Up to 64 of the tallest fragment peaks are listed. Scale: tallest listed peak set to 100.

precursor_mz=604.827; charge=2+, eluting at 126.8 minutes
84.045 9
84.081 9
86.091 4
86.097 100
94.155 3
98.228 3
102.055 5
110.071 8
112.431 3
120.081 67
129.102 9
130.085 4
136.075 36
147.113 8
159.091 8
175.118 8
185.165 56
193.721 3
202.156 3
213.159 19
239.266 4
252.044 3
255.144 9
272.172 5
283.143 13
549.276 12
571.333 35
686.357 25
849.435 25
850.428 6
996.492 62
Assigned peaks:
- 175.118: y1
- 272.172: y2
- 571.333: y4
- 686.357: y5
- 849.435: y6
- 996.492: y7
- 213.159: b2
- 255.144: y2-NH3
- 185.165: a2
- 86.097: imm. L/I
- 120.081: imm. F
- 136.075: imm. Y
- 159.091: imm. W
Match: IVFYDWLPR
Confidence in the match: confident
Modifications: none | Intensity explained: 80% | Bonds covered: 6 of 8 | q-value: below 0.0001 | Protein match: DUOX (MEDL_49122, A0A8S3TSJ0) | Protein positions: 305-313 | Organism: Mytilus edulis | Stretches of unproven order: I1-V2, W6-L7

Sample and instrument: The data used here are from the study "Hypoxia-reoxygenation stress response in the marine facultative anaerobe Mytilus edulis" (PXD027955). The sample originates from Mytilus edulis. Experimental condition: material: digestive gland mitochondria; extract: phosphoprotein enrichment; treatment: normoxic control. Digestion enzyme: trypsin. Instrument | Q Exactive.